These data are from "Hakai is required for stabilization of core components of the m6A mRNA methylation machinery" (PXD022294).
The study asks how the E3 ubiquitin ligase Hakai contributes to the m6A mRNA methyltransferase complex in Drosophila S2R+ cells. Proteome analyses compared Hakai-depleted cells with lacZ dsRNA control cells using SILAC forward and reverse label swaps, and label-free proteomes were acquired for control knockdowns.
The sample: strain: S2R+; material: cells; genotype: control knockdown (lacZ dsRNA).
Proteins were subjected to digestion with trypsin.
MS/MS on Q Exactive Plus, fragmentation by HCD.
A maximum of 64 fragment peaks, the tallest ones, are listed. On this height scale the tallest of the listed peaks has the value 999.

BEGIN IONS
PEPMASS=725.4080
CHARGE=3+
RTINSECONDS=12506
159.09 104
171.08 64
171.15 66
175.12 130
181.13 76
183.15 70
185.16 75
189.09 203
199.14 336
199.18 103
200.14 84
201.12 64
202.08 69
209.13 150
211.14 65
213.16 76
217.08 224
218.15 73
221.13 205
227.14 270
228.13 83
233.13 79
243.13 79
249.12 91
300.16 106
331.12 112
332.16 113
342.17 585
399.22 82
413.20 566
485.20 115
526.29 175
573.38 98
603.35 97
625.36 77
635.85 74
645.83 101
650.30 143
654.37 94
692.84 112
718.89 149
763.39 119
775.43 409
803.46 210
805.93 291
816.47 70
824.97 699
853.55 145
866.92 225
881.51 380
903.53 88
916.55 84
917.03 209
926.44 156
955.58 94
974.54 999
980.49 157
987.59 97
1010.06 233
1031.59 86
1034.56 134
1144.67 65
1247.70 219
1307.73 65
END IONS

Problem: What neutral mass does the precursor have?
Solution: 2173.202 Da, from (m/z − 1.00728) × 3.

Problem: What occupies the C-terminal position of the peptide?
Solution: Lysine (K)

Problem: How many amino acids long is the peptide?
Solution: Residue count: 19.

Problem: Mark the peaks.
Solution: 218.15 = y2 +AK | 573.38 = y5 +KNL | 903.53 = y8 +SKD | 1031.59 = y9 +Q | 1144.67 = y10 +L | 1307.73 = y11 +Y | 654.37 = y11++ | 718.89 = y12++ +E | 775.43 = y13++ +L | 824.97 = y14++ +V | 881.51 = y15++ +I | 917.03 = y16++ +A | 974.54 = y17++ +D | 1010.06 = y18++ +A | 227.14 = b2 +[Acetyl]-IA | 342.17 = b3 +D | 413.20 = b4 +A | 526.29 = b5 +I | 625.36 = b6 +V | 200.14 = y2-H2O | 201.12 = y2-NH3 | 209.13 = b2-H2O | 199.14 = a2 | 185.16 = int(IV-CO) | 213.16 = int(IV) | 228.13 = int(NL) | 243.13 = int(LE) | 300.16 = int(DAI) | 399.22 = int(DAIV)

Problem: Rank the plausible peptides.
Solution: [Acetyl]-IADAIVLEYLQSKDKNLAK (confidence 0.85) / something unlisted (confidence 0.15)

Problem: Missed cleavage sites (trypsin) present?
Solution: The enzyme failed to cut after K13 and K15, giving a count of 2.

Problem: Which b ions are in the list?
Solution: b2, b3, b4, b5 and b6.

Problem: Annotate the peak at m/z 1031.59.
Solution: The peak at m/z 1031.59 is the ion y9, which here means the last 9 residues (QSKDKNLAK), charge 1+.